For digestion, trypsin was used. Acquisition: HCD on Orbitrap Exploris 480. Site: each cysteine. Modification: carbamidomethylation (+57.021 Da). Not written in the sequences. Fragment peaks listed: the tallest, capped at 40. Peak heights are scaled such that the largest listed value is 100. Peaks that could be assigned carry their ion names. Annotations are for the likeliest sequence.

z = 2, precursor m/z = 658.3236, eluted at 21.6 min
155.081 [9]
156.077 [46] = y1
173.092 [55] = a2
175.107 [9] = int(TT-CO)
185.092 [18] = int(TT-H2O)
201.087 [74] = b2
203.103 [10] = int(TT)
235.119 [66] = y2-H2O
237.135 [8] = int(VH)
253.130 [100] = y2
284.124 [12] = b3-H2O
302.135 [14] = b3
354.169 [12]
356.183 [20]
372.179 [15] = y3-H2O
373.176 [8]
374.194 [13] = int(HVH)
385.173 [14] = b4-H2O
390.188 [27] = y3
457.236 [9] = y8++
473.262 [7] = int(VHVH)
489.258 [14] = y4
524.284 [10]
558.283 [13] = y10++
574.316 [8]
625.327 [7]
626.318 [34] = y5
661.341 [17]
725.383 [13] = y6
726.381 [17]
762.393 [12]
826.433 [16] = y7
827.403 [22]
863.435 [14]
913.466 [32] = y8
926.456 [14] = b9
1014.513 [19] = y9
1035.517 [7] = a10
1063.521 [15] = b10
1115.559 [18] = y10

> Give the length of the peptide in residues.
It has 12 residues.

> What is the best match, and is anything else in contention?
AETTSTVHVHPH
Chance of being right: 99%

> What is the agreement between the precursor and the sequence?
Compared with the calculated m/z (658.3231), the error amounts to +0.7 ppm.